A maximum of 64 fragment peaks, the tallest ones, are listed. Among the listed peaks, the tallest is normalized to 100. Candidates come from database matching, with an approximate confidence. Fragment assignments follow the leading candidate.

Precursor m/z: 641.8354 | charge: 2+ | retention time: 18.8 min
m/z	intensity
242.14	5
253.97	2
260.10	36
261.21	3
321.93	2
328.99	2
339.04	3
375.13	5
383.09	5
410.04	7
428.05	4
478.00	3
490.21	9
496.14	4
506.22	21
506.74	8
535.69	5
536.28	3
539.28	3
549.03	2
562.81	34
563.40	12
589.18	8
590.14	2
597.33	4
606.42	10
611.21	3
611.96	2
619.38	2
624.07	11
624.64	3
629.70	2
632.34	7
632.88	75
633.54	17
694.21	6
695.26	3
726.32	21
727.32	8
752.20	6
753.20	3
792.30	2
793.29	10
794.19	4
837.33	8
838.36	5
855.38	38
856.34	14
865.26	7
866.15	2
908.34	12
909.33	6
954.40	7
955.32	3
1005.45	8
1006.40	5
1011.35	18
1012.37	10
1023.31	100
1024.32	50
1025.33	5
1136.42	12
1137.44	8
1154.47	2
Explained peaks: y2 +LK = 260.10, y3 +D = 375.13, y4 +D = 490.21, y5 +V = 589.18, y6 +H = 726.32, y7 +E = 855.38, y8 +V = 954.40, y9 +G = 1011.35, y9 2+ = 506.22, y10 2+ +I = 562.81, y11 2+ +S = 606.42, b4 = 328.99, b7 +VEH = 694.21, b8 +V = 793.29, b9 +D = 908.34, b10 +D = 1023.31, b11 +L = 1136.42, y2-H2O = 242.14, y7-H2O = 837.33, b3-H2O = 253.97, b5-H2O = 410.04, b6-H2O = 539.28, b10-H2O = 1005.45, prec-H2O 2+ = 632.88, prec-NH3 2+ = 633.54, y5 13C = 590.14, b7 13C = 695.26, y6 13C = 727.32, b8 13C = 794.19, y7 13C = 856.34, b9 13C = 909.33, y8 13C = 955.32, b10-H2O 13C = 1006.40, y9 13C = 1012.37, b10 13C = 1024.32, b11 13C = 1137.44
Candidate peptides:
* ASIGVEHVDDLK, probability 99%
Mods: none
Calculated mass: 1281.6565 Da
Measured neutral mass: 1281.656 Da

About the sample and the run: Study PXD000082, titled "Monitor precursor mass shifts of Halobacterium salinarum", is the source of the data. The study's record names Halobacterium salinarum and Homo sapiens. Sample conditions: strain: NRC-1; material: gas vesicle-depleted cell lysate; medium: complex Halobacterium medium with trace metals (CM+). The proteins underwent trypsin digestion. Fragment spectra were generated by CID and measured on LTQ Orbitrap. Fragment tolerance: 0.5 m/z.